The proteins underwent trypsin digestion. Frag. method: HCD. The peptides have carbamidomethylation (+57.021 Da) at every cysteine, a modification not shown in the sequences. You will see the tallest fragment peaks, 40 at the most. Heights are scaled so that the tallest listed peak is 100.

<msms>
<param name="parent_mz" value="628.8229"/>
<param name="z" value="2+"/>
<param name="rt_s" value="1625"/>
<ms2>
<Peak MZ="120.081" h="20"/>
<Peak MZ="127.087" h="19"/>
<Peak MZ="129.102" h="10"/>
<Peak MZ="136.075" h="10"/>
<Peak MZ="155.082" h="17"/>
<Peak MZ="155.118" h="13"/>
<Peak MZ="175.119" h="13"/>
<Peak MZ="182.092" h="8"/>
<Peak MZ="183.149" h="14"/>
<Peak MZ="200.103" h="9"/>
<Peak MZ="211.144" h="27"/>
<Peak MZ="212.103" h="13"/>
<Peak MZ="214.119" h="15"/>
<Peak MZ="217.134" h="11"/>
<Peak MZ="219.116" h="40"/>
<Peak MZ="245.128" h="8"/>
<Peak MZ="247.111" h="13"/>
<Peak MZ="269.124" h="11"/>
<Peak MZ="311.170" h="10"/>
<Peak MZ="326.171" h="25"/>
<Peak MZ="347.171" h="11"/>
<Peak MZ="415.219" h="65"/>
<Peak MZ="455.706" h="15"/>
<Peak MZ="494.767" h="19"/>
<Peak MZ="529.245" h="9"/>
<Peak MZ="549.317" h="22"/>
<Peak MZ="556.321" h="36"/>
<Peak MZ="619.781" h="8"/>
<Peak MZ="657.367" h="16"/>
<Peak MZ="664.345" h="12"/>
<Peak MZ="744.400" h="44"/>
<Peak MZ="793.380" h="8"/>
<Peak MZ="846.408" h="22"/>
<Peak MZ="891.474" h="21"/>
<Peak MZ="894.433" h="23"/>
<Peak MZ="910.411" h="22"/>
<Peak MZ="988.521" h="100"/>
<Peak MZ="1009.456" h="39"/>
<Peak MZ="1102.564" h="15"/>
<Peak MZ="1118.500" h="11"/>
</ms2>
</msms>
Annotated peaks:
  988.521 y9
  744.400 y7
  556.321 y5
  891.474 y8
  120.081 immonium F
  494.767 y9^2
  127.087 a2
  155.082 b2
  657.367 y6
  1102.564 y10
  175.119 y1
  212.103 int PN
  269.124 b3
  217.134 int PF-CO
  245.128 int PF
Rank 1: GPNPFSTPVGQR (prob. 0.99)
Chemical formula: C55H85N17O17; Backbone bonds with an ion: 7 of 11; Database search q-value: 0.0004; Source protein: TOM1-like protein 2 (Tom1l2, A0A2B4SKC6); Residues: 6-17; Species: Stylophora pistillata; Observed mass: 1255.631 Da; Residues the ladder does not order: G1-P2, P8-Q11